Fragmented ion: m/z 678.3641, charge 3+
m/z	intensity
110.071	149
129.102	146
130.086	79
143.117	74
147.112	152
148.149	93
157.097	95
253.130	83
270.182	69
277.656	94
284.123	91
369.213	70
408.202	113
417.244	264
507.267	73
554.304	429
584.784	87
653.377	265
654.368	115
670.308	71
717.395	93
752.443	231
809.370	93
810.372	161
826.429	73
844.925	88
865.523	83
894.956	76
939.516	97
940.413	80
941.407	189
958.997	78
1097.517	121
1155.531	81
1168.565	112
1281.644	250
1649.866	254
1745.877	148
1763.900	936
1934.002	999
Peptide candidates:
1. VGINTDRPDEALVVHGNVK (0.99)
Formula: C87H145N27O29
Monoisotopic mass: 2032.0702 Da
Precursor error: +0.2 ppm
Matched intensity: 75%
Backbone bonds with an ion: 12 of 18
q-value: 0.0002
Neutral mass: 2032.070 Da
Residues the ladder does not order: T5-D6, R7-E10, G16-V18
Interpreted peaks: 1934.002 = y18 | 1763.900 = y16 | 554.304 = y5 | 653.377 = y6 | 417.244 = y4 | 1649.866 = y15 | 1281.644 = b12 | 752.443 = y7 | 147.112 = y1 | 110.071 = Imm-H | 1745.877 = y16-H2O | 129.102 = a2 | 1097.517 = b10 | 1168.565 = b11 | 157.097 = b2 | 277.656 = y5++ | 717.395 = y13++ | 584.784 = b11++ | 865.523 = y8 | 130.086 = y1-NH3 | 958.997 = y18-NH3++ | 270.182 = b3

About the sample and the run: Sample conditions: material: cells. The peptides result from digestion with trypsin. The spectra were recorded on Orbitrap Fusion Lumos.